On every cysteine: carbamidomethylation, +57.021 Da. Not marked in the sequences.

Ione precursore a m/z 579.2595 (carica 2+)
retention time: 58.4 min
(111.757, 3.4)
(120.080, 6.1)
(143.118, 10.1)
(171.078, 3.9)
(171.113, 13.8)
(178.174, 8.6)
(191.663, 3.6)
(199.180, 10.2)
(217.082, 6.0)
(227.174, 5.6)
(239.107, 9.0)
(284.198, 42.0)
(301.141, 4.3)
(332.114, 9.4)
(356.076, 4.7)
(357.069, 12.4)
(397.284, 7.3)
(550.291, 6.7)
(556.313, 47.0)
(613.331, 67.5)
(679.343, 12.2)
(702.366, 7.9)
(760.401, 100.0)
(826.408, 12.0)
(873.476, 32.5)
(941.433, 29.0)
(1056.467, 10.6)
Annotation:
- immonium F, 120.080
- b2, 217.082
- b3, 332.114
- y4, 550.291
- y5, 679.343
- y6, 826.408
- y7, 941.433
- y8, 1056.467
First choice: TDDFEDFLR [very high]
Calculated mass: 1156.5037 Da
Precursor mass error: +0.7 ppm
Explained intensity: 19%
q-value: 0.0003
From protein: Reticulon-like protein (Rtnl1, E1JHT6)
Species: Drosophila melanogaster
Observed mass: 1156.504 Da
Order not shown by the fragments: D6-R9
Further peaks fit a co-eluting peptide: GILLFGPPGTGK, 2+, precursor 578.84. Ions: b2 171.113, b3 284.198, y7 613.331, y8 760.401, y9 873.476

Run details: Taxon: Drosophila melanogaster. The sample: strain: S2 cells; material: nuclear extract; extract: immunoprecipitation eluate. enzyme=trypsin. Instrument used: Orbitrap Fusion Lumos.